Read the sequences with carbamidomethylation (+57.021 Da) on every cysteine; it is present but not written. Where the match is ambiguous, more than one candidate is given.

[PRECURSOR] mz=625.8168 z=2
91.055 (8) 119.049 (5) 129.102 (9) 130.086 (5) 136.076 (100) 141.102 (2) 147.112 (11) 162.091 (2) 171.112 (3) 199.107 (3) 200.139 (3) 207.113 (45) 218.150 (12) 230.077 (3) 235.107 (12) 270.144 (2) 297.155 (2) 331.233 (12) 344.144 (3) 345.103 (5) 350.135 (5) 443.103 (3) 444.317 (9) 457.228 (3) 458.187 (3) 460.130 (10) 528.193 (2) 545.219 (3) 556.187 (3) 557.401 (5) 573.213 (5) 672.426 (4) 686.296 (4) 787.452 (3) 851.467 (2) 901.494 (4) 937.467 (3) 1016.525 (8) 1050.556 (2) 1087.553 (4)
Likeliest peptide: YADNDDIIIAK, high
Modifications: none | Molecular formula: C55H87N13O20 | Theoretical neutral mass: 1249.6190 Da | Precursor mass error: +0.0 ppm | Bonds covered: 10 of 10 | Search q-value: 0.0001 | Observed mass: 1249.619 Da
Annotated peaks: 147.112 [y1+], 218.150 [y2+], 331.233 [y3+], 444.317 [y4+], 557.401 [y5+], 672.426 [y6+], 787.452 [y7+], 901.494 [y8+], 1016.525 [y9+], 1087.553 [y10+], 235.107 [b2+], 350.135 [b3+], 129.102 [y1-H2O+], 130.086 [y1-NH3+], 200.139 [y2-H2O+], 207.113 [a2+], 230.077 [int(DN)], 344.144 [int(DDI)], 345.103 [int(DND)], 457.228 [int(DDII)], 458.187 [int(NDDI)], 460.130 [int(DNDD)], 136.076 [imm Y]

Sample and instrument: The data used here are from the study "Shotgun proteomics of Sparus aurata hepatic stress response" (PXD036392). Species of origin: Sparus aurata. The sample: material: liver; trial: overcrowding; time: 54 days. The enzyme used for digestion was trypsin. Instrument = Q Exactive.